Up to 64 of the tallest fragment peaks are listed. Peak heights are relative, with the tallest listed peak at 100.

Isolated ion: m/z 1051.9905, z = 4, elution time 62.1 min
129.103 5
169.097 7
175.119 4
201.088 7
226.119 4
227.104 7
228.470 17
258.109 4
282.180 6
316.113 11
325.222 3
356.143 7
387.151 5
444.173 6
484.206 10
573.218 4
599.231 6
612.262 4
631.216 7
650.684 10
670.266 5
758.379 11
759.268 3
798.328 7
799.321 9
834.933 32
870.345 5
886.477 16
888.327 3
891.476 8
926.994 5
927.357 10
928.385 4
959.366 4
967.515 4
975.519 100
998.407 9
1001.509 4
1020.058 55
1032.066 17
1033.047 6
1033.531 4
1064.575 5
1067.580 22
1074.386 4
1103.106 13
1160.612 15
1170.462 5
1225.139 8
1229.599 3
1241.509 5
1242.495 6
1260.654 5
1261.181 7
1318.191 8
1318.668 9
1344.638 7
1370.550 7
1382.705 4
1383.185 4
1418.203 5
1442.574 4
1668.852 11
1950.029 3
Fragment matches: 169.097 AP internal, 175.119 y1, 201.088 AE internal, 226.119 b3, 227.104 PE internal, 258.109 EQ internal, 282.180 ALP internal, 316.113 DAE internal, 325.222 PVK internal, 356.143 PEE internal, 387.151 EEQ internal, 444.173 EQDA internal, 484.206 b5, 599.231 PEEQD internal, 612.262 b6, 650.684 y17^3, 670.266 PEEQDA internal, 758.379 y6, 798.328 b8, 834.933 y14^2, 886.477 y7, 891.476 y15^2, 926.994 y16^2, 927.357 b9, 975.519 y17^2, 998.407 b10, 1001.509 y8, 1032.066 y18^2, 1067.580 y19^2, 1103.106 y20^2, 1160.612 y21^2, 1170.462 b12, 1225.139 y22^2, 1229.599 y10, 1241.509 b13, 1260.654 y23^2, 1344.638 y11, 1370.550 b14, 1382.705 y25^2, 1418.203 y26^2, 1668.852 y14, 1950.029 y17
Putative peptide: GAPEEQDAEAGDAEAEDAEDAALPALPVKDVEDKPEQQTR
Assignment confidence: near certain
PTMs: none
Calculated monoisotopic mass: 4203.9204 Da
Explained intensity: 71%
Cleavages seen: 26 of 39
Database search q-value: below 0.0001
Source protein: Centriole, cilia and spindle-associated protein (CCSAP, Q6IQ19)
Protein positions: 99-138
Precursor neutral mass: 4203.933 Da

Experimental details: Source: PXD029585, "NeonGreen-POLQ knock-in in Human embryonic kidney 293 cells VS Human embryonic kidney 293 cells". The origin of the sample is Homo sapiens. The peptides result from digestion with trypsin. For these measurements the instrument was Orbitrap Exploris 480 and fragmentation was done by HCD.